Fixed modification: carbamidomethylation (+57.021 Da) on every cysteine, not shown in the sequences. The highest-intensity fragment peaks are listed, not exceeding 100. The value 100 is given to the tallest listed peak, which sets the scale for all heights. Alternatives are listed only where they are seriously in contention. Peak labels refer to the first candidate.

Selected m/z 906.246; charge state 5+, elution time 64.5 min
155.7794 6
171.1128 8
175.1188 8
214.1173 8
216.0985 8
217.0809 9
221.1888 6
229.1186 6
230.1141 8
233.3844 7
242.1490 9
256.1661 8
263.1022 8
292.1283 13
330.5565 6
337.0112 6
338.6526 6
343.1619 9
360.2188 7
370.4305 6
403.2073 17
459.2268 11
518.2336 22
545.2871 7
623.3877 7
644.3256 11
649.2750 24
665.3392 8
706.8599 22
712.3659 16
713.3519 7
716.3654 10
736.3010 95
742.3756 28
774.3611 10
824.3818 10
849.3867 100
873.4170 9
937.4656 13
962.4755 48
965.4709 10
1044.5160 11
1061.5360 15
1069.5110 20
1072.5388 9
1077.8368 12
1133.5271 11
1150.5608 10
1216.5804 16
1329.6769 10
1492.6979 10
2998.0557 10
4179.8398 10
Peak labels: 175.1188 (y1), 214.1173 (int NV), 216.0985 (int SQ), 217.0809 (int SE), 229.1186 (b2), 230.1141 (int QT), 242.1490 (int LQ), 263.1022 (int DF), 292.1283 (int YQ), 343.1619 (b3), 403.2073 (y3), 518.2336 (y4), 649.2750 (y5), 712.3659 (b6), 736.3010 (y6), 824.3818 (b7-NH3), 849.3867 (y7), 937.4656 (b8-NH3), 962.4755 (y8), 1044.5160 (y9-NH3), 1061.5360 (y9), 1069.5110 (b9), 1216.5804 (b10), 1329.6769 (b11), 1492.6979 (y13)
Call: LDNLQQEIDFLTALYQAELSQMQTQISETNVILSMDNNR
Assignment confidence: 0.90
Modifications: none
Elemental formula: C193H312N52O69S2
Calculated monoisotopic mass: 4526.1945 Da
Share of listed intensity explained: 66%
Bonds covered: 15 of 38
Protein: Keratin, type II cytoskeletal 1 (KRT1, P04264)
Protein positions: 305-343
Order taken from the database: L1-D2, L4-Q6, E7-D9, T12-I26, S27-N30

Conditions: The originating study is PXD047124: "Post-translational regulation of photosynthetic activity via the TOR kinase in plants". The biological material was derived from Nicotiana benthamiana. Experimental condition: material: leaf. Cleavage enzyme: trypsin. Setup: Q Exactive, HCD.